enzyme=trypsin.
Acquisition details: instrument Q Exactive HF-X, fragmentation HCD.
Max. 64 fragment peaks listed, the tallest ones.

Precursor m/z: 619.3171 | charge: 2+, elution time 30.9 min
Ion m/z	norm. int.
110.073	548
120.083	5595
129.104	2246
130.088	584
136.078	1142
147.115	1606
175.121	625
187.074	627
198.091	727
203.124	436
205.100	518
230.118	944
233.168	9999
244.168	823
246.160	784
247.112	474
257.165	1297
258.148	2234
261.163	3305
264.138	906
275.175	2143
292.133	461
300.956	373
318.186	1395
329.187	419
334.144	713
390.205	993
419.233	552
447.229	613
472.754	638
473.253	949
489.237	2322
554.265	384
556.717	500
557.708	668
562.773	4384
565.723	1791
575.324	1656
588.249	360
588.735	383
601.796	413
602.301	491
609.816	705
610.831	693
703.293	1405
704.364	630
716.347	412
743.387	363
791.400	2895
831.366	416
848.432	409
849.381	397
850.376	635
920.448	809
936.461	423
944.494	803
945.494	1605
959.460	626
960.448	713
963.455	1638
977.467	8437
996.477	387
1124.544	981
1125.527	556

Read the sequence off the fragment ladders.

The precursor ion (m/z 619.3171, charge 2+) has a neutral mass of 1236.620 Da.

From the C-terminus, the y series, with water plus one proton (19.018) as its origin:
y1 147.115: +128.097 = K
y2 275.175: +128.060 = Q
y3 390.205: +115.030 = D
y5 575.324: +185.119 = a gap that could be G + K
y6 704.364: +129.040 = E
y7 791.400: +87.036 = S
y8 920.448: +129.048 = E
y9 977.467: +57.019 = G
y10 1124.544: +147.077 = F
Final y -> MH+: 113.08 = L/I

Here is the b series, read from the N-terminus and starting from a proton (1.007):
b2 261.163: +260.156 = a gap that could be F + L/I
b3 318.186: +57.023 = G
b4 447.229: +129.043 = E
b ion 848.432: +401.203 = an unread stretch
b ion 963.455: +115.023 = D
(MH+ - H2O) less the final b ion: 256.16 = a gap that could be K + Q

These steps get as far as LFGESE[185.119 Da]DQK, leaving the gaps open. Each L may be isoleucine.

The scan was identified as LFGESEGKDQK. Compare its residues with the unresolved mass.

The gap of 185.119 is GK, calculated 185.116.
The whole peptide comes to 1236.599 Da, against 1236.620 measured.

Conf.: 0.99
Ion assignments:
233.168 a2
977.467 y9
120.083 immonium F
562.773 y10++
261.163 b2
791.400 y7
489.237 y9++
129.104 y1-H2O
258.148 y2-NH3
275.175 y2
575.324 y5
963.455 b9
147.115 y1
318.186 b3
257.165 y2-H2O
390.205 y3
1124.544 y10
920.448 y8
334.144 int FGE
960.448 y9-NH3
704.364 y6
187.074 int GE
959.460 y9-H2O
447.229 b4
130.088 y1-NH3
419.233 a4
205.100 int FG
848.432 b8
554.265 y10-NH3++